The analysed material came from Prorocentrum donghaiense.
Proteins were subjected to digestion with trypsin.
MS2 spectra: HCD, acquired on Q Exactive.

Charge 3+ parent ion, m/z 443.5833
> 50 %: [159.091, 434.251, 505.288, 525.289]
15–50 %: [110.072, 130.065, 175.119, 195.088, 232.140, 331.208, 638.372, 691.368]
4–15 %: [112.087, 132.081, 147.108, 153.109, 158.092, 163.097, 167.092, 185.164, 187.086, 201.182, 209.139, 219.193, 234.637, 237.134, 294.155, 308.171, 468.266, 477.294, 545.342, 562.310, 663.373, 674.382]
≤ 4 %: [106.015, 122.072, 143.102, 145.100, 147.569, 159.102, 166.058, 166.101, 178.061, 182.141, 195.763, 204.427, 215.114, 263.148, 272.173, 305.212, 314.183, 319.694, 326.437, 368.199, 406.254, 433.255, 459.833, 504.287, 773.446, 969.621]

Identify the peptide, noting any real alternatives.
1) (itraq8)-EAWIGHVGR (99%)

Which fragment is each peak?
159.09 imm(W); 525.29 y5; 505.29 b2; 434.25 b1; 195.09 internal GH; 110.07 imm(H); 638.37 y6; 175.12 y1; 331.21 y3; 691.37 b3; 232.14 y2; 294.16 internal GHV; 167.09 internal GH-CO; 477.29 a2; 468.27 y4; 663.37 a3; 234.64 y4 2+; 308.17 internal IGH; 158.09 y1-NH3; 237.13 internal HV; 112.09 imm(R-NH3); 209.14 internal HV-CO; 215.11 y2-NH3; 305.21 cleaved tag; 263.15 y5 2+; 314.18 y3-NH3

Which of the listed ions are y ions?
y1, y2, y3, y4, y5 and y6.

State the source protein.
PH domain-containing protein (PCOR1329_LOCUS71803, A0ABN9X386, Prorocentrum cordatum), residues 127 to 135.